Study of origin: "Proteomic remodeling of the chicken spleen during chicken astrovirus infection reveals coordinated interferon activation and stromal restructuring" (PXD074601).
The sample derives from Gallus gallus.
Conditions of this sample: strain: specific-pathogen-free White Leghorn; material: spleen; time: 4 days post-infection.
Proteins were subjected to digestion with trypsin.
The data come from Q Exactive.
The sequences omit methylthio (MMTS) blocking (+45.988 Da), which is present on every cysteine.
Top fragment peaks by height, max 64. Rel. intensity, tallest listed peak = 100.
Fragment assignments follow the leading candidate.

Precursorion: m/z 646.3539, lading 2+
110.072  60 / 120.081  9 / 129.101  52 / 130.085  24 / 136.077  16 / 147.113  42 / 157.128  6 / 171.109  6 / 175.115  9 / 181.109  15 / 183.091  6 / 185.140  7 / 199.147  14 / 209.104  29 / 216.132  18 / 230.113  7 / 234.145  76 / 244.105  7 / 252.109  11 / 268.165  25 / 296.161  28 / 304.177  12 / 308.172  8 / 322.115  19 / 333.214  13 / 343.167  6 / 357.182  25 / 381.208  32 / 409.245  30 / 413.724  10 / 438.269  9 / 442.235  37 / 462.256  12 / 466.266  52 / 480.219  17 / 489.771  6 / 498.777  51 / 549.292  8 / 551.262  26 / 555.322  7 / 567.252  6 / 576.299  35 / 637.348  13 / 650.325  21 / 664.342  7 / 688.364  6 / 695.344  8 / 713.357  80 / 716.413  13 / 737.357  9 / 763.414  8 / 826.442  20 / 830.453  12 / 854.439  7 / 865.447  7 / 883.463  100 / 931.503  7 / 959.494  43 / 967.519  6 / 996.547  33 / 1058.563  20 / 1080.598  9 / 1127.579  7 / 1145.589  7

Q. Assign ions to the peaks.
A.
147.11: y1 +K
234.15: y2 +S
333.21: y3 +V
462.26: y4 +E
576.30: y5 +N
713.36: y6 +H
357.18: y6^2
826.44: y7 +I
413.72: y7^2
883.46: y8 +G
442.24: y8^2
996.55: y9 +L
498.78: y9^2
555.32: y10^2 +I
296.16: b3 +(-17.03)-QAI
409.25: b4 +L
466.27: b5 +G
716.41: b7 +IH
830.45: b8 +N
959.49: b9 +E
1058.56: b10 +V
1145.59: b11 +S
129.10: y1-H2O
130.09: y1-NH3
216.13: y2-H2O
695.34: y6-H2O
865.45: y8-H2O
489.77: y9-H2O^2
1127.58: b11-H2O
268.17: a3
438.27: a5
931.50: a9
637.35: parent-H2O^2
252.11: internal-HN
308.17: internal-GIH
480.22: internal-HNEV
110.07: imm H

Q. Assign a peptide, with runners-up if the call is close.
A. {"(-17.03)-QAILGIHNEVSK": "very strong"}

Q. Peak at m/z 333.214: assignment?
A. That peak, m/z 333.214, is y3: the last 3 residues (VSK), charge 1+.

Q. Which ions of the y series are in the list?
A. y1, y2, y3, y4, y5, y6, y7, y8, y9 and y10.